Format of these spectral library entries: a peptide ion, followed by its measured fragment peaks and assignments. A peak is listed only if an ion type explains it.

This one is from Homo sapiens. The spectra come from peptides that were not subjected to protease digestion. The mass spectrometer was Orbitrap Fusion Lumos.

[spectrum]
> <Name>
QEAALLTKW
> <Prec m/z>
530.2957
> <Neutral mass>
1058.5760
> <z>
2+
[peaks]
(101.071;6) [a1] / (115.087;11) [internal AA-28] /
(143.081;16) [internal AA] / (159.091;17) [imm(W)] /
(205.097;39) [y1] / (212.139;7) [internal TK-18] /
(230.113;27) [a2] / (230.149;71) [internal TK] /
(240.097;17) [b2-18] / (241.082;26) [b2-17] /
(256.165;9) [internal AAL] / (258.108;37) [b2] /
(311.134;7) [b3-18] / (312.118;91) [b3-17] /
(316.165;5) [y2-17] / (328.223;5) [internal LLT] /
(329.144;14) [b3] / (330.707;6) [y5(2+)] /
(333.191;74) [y2] / (343.233;16) [internal LTK] /
(369.249;5) [internal AALL] / (382.171;15) [b4-18] /
(383.155;98) [b4-17] / (399.258;9) [internal ALLT] /
(400.182;8) [b4] / (434.238;67) [y3] /
(456.317;5) [internal LLTK] / (495.255;31) [b5-18] /
(496.236;42) [b5-17] / (547.323;100) [y4] /
(608.340;42) [b6-18] / (642.397;5) [y5-18] /
(660.407;82) [y5] / (709.388;35) [b7-18] /
(731.445;42) [y6] / (802.481;68) [y7] /
(837.483;25) [b8-18] / (855.484;28) [b8] /
(931.518;18) [y8]
Certainty: almost certain, 99%

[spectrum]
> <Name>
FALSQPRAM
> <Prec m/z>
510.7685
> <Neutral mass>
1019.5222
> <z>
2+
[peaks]
(101.071;2) [imm(Q)] / (120.081;35) [imm(F)] /
(157.133;3) [internal AL-28] / (173.129;2) [internal LS-28] /
(185.128;2) [internal AL] / (191.118;33) [a2] /
(201.123;3) [internal LS] / (216.098;2) [internal SQ] /
(219.113;37) [b2] / (254.161;1) [internal PR] /
(332.196;4) [b3] / (360.169;1) [y3-17] /
(377.195;1) [y3] / (419.228;2) [b4] /
(457.222;7) [y4-17] / (469.251;1) [internal SQPR] /
(474.248;54) [y4] / (585.280;3) [y5-17] /
(602.307;23) [y5] / (671.326;2) [y6-18] /
(672.315;3) [y6-17] / (689.339;100) [y6] /
(784.411;3) [y7-18] / (785.399;2) [y7-17] /
(802.423;98) [y7] / (873.460;37) [y8]
Certainty: almost certain, 99%

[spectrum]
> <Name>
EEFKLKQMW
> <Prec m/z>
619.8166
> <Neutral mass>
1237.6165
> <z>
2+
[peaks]
(102.055;1) [a1] / (120.081;6) [imm(F)] /
(159.091;5) [imm(W)] / (205.097;21) [y1] /
(231.097;7) [a2] / (241.081;6) [b2-18] /
(242.186;1) [internal KL] / (259.091;9) [b2] /
(276.170;6) [internal FK] / (336.136;11) [y2] /
(370.244;1) [internal LKQ] / (388.150;2) [b3-18] /
(388.200;1) [internal KQM] / (406.160;2) [b3] /
(417.237;1) [y6(2+)] / (446.185;3) [y3-18] /
(452.250;1) [b7(2+)] / (464.193;3) [y3] /
(501.283;2) [internal LKQM] / (516.245;1) [b4-18] /
(534.255;1) [b4] / (592.290;9) [y4] /
(629.328;8) [b5-18] / (647.340;5) [b5] /
(705.374;13) [y5] / (757.423;4) [b6-18] /
(775.435;2) [b6] / (833.467;12) [y6] /
(885.480;18) [b7-18] / (903.492;8) [b7] /
(980.537;35) [y7] / (1016.521;25) [b8-18] /
(1034.534;18) [b8] / (1091.570;6) [y8-18] /
(1238.619;100) [prec]
Certainty: almost certain, 99%